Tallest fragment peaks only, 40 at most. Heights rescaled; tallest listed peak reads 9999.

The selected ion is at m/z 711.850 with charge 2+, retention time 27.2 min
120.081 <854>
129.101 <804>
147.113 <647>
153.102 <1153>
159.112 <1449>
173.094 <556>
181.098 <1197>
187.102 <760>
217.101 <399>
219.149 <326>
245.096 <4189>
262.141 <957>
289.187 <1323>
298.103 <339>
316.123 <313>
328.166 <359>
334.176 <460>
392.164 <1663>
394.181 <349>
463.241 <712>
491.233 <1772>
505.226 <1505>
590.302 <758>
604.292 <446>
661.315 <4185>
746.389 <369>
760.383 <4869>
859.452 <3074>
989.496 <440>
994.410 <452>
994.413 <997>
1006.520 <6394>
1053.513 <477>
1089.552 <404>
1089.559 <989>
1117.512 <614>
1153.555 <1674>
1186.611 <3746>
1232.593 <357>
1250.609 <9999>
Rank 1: TAPM[Oxidation]FVVGVNEDK
Conf.: 99%
Modified residues: oxidation on M4 | Monoisotopic mass: 1421.6861 Da | Explained intensity: 81% | Backbone bonds with an ion: 10 of 12 | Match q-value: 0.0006
Peak identities:
120.081 <854> "imm(F)"
129.101 <804> "y1-H2O"
147.113 <647> "y1"
153.102 <1153> "?"
159.112 <1449> "?"
173.094 <556> "b2"
181.098 <1197> "?"
187.102 <760> "?"
217.101 <399> "internal PM[Oxidation]-CO"
219.149 <326> "?"
245.096 <4189> "internal PM[Oxidation]"
262.141 <957> "y2"
289.187 <1323> "?"
298.103 <339> "?"
316.123 <313> "?"
328.166 <359> "?"
334.176 <460> "?"
392.164 <1663> "internal PM[Oxidation]F"
394.181 <349> "internal M[Oxidation]FV"
463.241 <712> "?"
491.233 <1772> "internal PM[Oxidation]FV"
505.226 <1505> "y4"
590.302 <758> "internal PM[Oxidation]FVV"
604.292 <446> "y5"
661.315 <4185> "y6"
746.389 <369> "?"
760.383 <4869> "y7"
859.452 <3074> "y8"
989.496 <440> "y9-NH3"
994.410 <452> "?"
994.413 <997> "?"
1006.520 <6394> "y9"
1053.513 <477> "?"
1089.552 <404> "?"
1089.559 <989> "y10-CH4SO"
1117.512 <614> "?"
1153.555 <1674> "y10"
1186.611 <3746> "y11-CH4SO"
1232.593 <357> "y11-H2O"
1250.609 <9999> "y11"

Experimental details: Proteins were cut into peptides with trypsin.